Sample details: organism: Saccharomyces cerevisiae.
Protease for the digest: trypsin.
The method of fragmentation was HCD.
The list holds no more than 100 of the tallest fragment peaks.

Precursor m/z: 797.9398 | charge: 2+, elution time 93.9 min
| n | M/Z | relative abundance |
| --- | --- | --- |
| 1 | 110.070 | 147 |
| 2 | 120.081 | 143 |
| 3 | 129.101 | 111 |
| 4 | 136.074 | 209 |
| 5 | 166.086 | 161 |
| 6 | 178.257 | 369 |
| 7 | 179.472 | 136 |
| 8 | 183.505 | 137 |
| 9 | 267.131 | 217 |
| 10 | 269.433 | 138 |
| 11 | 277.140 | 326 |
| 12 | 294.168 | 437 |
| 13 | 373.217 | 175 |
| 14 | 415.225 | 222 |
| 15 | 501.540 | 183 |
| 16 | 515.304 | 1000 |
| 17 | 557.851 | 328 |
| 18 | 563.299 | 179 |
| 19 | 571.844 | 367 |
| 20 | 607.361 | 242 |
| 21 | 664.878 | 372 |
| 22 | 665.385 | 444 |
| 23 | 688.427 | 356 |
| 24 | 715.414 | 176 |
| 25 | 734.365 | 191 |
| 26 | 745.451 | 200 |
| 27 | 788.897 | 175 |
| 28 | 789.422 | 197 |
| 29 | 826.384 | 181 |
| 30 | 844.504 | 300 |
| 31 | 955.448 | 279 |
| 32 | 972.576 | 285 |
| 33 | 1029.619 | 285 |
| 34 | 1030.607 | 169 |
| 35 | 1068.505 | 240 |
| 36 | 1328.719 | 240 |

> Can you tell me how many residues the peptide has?
15 residues in total.

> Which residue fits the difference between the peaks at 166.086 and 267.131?
They sit 101.045 apart, and that matches threonine (T) (residue mass 101.048).

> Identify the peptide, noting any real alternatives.
* HRPIALGVQGLADTF | near certain

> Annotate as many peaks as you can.
110.070,Imm-H
120.081,Imm-F
166.086,y1+
267.131,y2+
277.140,b2-NH3+
294.168,b2+
515.304,b10++
571.844,b11++
607.361,b12++
664.878,b13++
665.385,b13++ iso1
688.427,b6+
745.451,b7+
789.422,prec-NH3++
844.504,b8+
972.576,b9+
1328.719,b13+

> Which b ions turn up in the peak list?
b2, b6, b7, b8, b9, b10, b11, b12 and b13.

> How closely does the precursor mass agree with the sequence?
Theory gives m/z 797.9386; the error is then +1.5 ppm.